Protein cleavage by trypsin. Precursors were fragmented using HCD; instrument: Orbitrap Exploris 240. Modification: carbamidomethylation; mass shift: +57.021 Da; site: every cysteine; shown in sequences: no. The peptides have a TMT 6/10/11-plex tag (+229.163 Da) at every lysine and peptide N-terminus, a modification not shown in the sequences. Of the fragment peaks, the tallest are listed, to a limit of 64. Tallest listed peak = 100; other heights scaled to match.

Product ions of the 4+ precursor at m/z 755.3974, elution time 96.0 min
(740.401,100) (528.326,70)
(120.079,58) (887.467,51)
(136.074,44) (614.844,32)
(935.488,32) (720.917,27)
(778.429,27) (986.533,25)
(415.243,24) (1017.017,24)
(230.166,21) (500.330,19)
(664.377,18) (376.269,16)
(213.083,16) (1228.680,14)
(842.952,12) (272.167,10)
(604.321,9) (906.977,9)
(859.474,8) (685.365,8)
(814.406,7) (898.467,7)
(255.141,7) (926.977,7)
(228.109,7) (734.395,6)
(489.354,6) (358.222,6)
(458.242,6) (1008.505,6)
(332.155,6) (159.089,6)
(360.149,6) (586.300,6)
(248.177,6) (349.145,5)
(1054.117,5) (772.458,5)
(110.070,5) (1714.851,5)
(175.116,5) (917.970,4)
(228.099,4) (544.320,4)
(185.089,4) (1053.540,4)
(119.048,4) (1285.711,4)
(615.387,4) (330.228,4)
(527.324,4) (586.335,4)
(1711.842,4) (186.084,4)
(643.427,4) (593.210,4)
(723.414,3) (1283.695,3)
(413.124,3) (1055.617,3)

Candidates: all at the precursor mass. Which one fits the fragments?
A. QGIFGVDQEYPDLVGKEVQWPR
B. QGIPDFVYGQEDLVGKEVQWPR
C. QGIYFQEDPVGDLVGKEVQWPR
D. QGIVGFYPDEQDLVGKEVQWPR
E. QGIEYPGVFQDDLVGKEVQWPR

Best fit: B
For the b and y ions, the match counts are 15 for A, 22 for B, 15 for C, 16 for D and 15 for E.

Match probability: 99%
Interpreted peaks:
* 120.08 = immonium F
* 136.07 = immonium Y
* 159.09 = immonium W
* 175.12 = y_1
* 185.09 = int PD-CO
* 186.08 = int GQ
* 213.08 = int PD
* 230.17 = tag ion
* 255.14 = y_2-NH3
* 272.17 = y_2
* 330.23 = a_1
* 349.15 = int YGQ
* 358.22 = b_1
* 360.15 = int PDF
* 415.24 = b_2
* 458.24 = y_3
* 500.33 = a_3
* 528.33 = b_3
* 544.32 = int GKE
* 586.30 = y_4
* 586.34 = y_7 2+
* 614.84 = y_8 2+
* 664.38 = y_9 2+
* 685.37 = y_5
* 720.92 = y_10 2+
* 740.40 = b_5
* 778.43 = y_11 2+
* 814.41 = y_6
* 842.95 = y_12 2+
* 859.47 = a_6
* 887.47 = b_6
* 898.47 = y_13-NH3 2+
* 906.98 = y_13 2+
* 926.98 = y_14-NH3 2+
* 935.49 = y_14 2+
* 986.53 = b_7
* 1008.51 = y_15-NH3 2+
* 1017.02 = y_15 2+
* 1228.68 = y_8